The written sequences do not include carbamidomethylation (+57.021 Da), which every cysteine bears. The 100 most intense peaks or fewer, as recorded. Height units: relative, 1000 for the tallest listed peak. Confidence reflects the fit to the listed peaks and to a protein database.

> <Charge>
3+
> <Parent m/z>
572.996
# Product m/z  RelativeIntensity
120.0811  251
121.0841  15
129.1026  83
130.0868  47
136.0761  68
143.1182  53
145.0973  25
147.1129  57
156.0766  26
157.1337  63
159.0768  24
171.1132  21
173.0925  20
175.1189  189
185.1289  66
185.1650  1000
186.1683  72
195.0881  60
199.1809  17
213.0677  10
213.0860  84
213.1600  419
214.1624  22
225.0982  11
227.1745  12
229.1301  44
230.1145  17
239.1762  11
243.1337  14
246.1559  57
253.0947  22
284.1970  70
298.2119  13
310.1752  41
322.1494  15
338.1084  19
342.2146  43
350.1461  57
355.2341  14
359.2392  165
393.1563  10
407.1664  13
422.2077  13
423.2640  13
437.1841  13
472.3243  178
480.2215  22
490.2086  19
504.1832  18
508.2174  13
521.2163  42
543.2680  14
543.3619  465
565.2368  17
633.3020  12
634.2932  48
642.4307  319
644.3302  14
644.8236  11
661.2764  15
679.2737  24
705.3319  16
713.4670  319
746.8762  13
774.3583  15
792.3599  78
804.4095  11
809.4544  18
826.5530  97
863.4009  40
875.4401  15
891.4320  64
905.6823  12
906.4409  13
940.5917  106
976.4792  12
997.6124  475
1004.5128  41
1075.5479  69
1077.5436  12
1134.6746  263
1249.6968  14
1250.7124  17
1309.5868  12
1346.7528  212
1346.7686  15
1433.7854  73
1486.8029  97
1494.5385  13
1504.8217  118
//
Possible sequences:
  VLASPDHGNLAVALLAR, probability 99%
Modified residues: none
Elemental formula: C76H129N23O22
Explained intensity: 81%
Precursor neutral mass: 1715.966 Da
Stretches of unproven order: none
Peak labels: 175.12 (y1), 246.16 (y2), 359.24 (y3), 472.32 (y4), 543.36 (y5), 642.43 (y6), 713.47 (y7), 826.55 (y8), 940.59 (y9), 997.61 (y10), 1134.67 (y11), 1249.70 (y12), 1346.75 (y13), 1433.79 (y14), 1504.82 (y15), 809.45 (y16^2+), 213.16 (b2), 284.20 (b3), 891.43 (b9), 1004.51 (b10), 1075.55 (b11), 229.13 (y2-17), 342.21 (y3-17), 1486.80 (y15-18), 185.17 (a2), 143.12 (internal AV-28), 157.13 (internal LA-28), 159.08 (internal AS), 171.11 (internal AV), 185.13 (internal LA), 195.09 (internal HG), 199.18 (internal LL-28), 213.09 (internal PD), 225.10 (internal DH-28), 227.17 (internal LL), 253.09 (internal DH), 298.21 (internal ALL), 350.15 (internal PDH), 355.23 (internal LAVA), 407.17 (internal PDHG), 634.29 (internal PDHGNL), 186.17 (a2 isotope), 214.16 (b2 isotope)

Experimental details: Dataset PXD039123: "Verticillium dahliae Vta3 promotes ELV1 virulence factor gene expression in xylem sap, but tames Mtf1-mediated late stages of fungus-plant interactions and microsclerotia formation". Source species: Verticillium dahliae JR2. Digestion protease: trypsin. The instrument was Q Exactive HF. The peak lists were processed by MaxQuant, which moves fragments of known charge to their 1+ m/z.